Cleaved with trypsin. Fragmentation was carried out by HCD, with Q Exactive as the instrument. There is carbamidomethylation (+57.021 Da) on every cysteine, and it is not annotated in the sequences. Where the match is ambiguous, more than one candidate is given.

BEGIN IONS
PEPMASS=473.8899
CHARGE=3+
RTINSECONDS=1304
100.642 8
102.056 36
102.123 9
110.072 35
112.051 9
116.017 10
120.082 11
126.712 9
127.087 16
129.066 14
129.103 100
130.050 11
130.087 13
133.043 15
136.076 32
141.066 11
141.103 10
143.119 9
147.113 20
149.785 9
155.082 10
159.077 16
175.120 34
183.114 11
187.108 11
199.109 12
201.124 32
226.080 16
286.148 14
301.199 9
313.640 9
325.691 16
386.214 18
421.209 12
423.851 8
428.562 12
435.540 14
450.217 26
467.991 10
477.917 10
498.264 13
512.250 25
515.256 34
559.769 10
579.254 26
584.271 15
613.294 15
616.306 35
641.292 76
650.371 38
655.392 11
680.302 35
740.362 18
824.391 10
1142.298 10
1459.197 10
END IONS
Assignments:
  175.120 y1
  450.217 y3
  579.254 y4
  680.302 y5
  286.148 b2
  512.250 b4
  641.292 b5
  740.362 b6
  421.209 b7^2+
  386.214 y3-64
  515.256 y4-64
  616.306 y5-64
  824.391 b7-17
  102.056 a1
  613.294 a5
ID: ERPEEVTEM[Oxidation]QR, 99%
Theoretical neutral mass: 1418.6460 Da; Precursor mass error: +1.3 ppm; Cleavages seen: 7 of 10; Neutral mass: 1418.648 Da; Peptide ends: one end was not made by the enzyme